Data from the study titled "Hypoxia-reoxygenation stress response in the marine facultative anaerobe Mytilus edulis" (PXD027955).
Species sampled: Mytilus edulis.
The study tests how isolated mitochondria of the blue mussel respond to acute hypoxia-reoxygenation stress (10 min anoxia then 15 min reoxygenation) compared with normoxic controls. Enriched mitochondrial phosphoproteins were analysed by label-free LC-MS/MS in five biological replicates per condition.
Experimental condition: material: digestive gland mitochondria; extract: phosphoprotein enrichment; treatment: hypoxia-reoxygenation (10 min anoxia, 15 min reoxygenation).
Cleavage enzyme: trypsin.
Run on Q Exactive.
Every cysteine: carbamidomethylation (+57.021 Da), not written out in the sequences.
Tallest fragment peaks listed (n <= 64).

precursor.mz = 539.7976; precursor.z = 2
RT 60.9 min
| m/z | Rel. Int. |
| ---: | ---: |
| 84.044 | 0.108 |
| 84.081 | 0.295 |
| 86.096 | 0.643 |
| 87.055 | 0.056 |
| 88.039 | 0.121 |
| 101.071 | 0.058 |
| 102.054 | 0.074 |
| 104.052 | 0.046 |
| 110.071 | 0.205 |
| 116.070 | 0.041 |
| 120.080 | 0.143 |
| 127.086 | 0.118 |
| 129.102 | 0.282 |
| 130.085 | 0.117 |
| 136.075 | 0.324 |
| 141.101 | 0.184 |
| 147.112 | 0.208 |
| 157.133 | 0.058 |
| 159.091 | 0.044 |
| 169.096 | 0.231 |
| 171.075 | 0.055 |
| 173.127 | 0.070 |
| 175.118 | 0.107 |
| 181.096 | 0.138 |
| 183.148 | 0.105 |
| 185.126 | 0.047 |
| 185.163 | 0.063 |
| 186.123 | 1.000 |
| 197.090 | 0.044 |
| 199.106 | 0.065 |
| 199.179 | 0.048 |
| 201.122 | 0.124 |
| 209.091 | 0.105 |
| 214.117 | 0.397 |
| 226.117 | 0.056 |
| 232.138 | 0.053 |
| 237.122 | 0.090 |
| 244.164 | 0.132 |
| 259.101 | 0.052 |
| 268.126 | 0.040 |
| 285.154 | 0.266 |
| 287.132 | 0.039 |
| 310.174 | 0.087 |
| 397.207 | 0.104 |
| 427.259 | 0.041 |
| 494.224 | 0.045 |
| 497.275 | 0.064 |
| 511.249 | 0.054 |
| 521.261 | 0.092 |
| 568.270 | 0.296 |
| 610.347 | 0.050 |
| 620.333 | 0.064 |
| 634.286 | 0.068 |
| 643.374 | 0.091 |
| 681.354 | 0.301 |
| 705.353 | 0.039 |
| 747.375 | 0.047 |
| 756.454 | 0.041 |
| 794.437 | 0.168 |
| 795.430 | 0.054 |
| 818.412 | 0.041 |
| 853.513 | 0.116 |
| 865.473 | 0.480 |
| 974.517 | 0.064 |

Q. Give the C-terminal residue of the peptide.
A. That is lysine (K).

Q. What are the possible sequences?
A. {"NVALLGNSYK": "99%"}

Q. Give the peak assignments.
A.
ion	m/z
y1	147.112
y2	310.174
y3	397.207
y4	511.249
y5	568.270
y6	681.354
y7	794.437
y8	865.473
b2	214.117
b3	285.154
y1-H2O	129.102
y1-NH3	130.085
y4-NH3	494.224
b2-NH3	197.090
b3-NH3	268.126
a1	87.055
a2	186.123
internal-AL-CO	157.133
internal-AL	185.126
internal-GNS	259.101
imm K-NH3	84.081
imm L/I	86.096
imm Y	136.075

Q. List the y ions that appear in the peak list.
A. y1, y2, y3, y4, y5, y6, y7 and y8.